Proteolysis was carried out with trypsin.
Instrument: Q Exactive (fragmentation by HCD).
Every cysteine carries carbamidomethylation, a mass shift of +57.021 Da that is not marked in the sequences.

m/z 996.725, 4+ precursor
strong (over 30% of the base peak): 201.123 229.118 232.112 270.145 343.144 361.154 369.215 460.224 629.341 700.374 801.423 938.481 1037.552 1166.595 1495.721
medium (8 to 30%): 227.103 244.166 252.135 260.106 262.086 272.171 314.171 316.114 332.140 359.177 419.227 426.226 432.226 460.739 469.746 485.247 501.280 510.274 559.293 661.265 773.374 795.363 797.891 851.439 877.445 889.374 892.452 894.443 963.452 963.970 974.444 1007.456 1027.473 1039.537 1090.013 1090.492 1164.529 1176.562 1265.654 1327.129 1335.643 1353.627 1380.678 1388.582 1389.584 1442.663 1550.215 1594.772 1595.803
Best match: no peptide assigned